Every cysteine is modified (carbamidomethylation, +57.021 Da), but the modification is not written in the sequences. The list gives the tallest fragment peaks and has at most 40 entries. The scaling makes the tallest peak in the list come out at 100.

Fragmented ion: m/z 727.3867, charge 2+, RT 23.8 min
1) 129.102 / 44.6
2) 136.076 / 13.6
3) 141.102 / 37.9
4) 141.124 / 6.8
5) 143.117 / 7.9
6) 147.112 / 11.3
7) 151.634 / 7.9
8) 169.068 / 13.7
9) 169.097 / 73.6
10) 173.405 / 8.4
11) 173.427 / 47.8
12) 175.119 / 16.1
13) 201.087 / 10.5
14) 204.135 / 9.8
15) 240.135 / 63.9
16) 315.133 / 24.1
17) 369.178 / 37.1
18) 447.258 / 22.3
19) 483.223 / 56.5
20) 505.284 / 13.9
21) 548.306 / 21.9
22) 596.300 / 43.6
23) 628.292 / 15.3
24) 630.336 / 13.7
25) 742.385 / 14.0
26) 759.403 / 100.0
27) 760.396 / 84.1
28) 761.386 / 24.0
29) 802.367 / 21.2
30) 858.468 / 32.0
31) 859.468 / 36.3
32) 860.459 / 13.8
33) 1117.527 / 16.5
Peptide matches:
* (+26)-AAAENIVPNTTGAAK (confidence 0.90)
Precursor error: +1.1 ppm | Share of listed intensity explained: 62% | Backbone bonds with an ion: 9 of 14 | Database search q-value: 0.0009 | Protein: Glyceraldehyde-3-phosphate dehydrogenase (gap, D5RAR0) | Observed mass: 1452.759 Da
Matched peaks: 129.102: y1-H2O | 141.102: a2 | 147.112: y1 | 169.097: b2 | 201.087: internal AE | 240.135: b3 | 315.133: internal AEN | 369.178: b4 | 447.258: y5 | 483.223: b5 | 548.306: y6 | 596.300: b6 | 742.385: y8-NH3 | 759.403: y8 | 858.468: y9

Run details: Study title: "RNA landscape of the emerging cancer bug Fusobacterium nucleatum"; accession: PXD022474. Sample organism: Fusobacterium nucleatum subsp. nucleatum ATCC 23726. Sample details: strain: ATCC 23726. The sample was digested using trypsin. Data were collected with HCD fragmentation on Orbitrap Fusion.